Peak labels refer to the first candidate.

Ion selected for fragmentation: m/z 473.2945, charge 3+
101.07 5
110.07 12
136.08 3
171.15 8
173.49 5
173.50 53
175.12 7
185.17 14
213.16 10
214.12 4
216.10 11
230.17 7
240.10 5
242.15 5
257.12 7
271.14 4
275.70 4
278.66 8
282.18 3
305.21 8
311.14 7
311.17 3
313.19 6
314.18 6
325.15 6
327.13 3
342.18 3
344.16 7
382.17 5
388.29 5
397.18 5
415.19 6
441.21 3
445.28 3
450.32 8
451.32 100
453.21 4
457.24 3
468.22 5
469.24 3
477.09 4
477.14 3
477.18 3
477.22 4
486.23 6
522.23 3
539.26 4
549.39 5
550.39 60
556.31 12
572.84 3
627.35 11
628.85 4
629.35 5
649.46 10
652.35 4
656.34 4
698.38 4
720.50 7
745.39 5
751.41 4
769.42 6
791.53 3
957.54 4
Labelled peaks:
ion	m/z
y1	451.32
y2	550.39
y2++	275.70
y3	649.46
y4	720.50
y5	791.53
b2	213.16
b5	556.31
b6	627.35
b7	698.38
b8	769.42
b3-H2O	282.18
b8-H2O	751.41
a2	185.17
int(AAA)	214.12
int(SQ)	216.10
int(AAV)	242.15
int(QQ)	257.12
int(QAA)	271.14
int(AAAV)	313.19
int(QAAA)	342.18
int(SQQ)	344.16
int(SQQA)	415.19
int(LSQQ)	457.24
Q immonium	101.07
intact tag	305.21
Best hit: VLSQQAAAVVK(tmtpro), near certain
Molecular formula: C57[13C]7H113N15[15N]2O18; Theoretical neutral mass: 1416.8625 Da; Matched intensity: 58%; Backbone bonds with an ion: 7 of 10; Source protein: Adenylosuccinate lyase (Adsl, P54822); Taxon: Mus musculus

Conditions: The sample derives from Mus musculus. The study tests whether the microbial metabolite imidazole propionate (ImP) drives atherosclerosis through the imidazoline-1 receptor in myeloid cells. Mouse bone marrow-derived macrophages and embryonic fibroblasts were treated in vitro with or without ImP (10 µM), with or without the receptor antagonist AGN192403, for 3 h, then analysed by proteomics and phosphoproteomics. Digestion enzyme: trypsin. The spectra come from Orbitrap Fusion, and fragmentation was by HCD.